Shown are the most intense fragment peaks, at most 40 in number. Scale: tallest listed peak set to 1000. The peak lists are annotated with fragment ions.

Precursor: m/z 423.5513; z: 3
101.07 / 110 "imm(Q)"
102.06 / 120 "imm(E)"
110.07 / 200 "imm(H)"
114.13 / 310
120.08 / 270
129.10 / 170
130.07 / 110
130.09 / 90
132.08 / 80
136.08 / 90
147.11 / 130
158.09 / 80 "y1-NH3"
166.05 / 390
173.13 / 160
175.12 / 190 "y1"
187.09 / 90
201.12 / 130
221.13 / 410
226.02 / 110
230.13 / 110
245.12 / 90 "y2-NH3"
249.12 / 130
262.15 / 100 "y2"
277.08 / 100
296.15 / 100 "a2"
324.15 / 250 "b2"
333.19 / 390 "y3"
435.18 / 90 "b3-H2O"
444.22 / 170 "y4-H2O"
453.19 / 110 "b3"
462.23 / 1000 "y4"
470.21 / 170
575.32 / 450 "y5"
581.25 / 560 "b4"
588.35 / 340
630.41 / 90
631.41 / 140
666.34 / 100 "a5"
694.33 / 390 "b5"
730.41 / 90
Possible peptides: {"HWEQLLEASR": "high"}
Elemental formula: C56H85N17O17
Theoretical neutral mass: 1267.6309 Da
Mass error: +0.9 ppm
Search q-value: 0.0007
From protein: Spectrin alpha chain, erythrocytic 1 (Spta1, P08032)
Position in protein: 2012-2021
Neutral mass: 1267.632 Da
Order not fixed by the main ion series: H1-W2

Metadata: Organism of origin: Mus musculus. Conditions of this sample: material: brain. Peptides were produced with trypsin as the protease. The spectra were recorded on Q Exactive.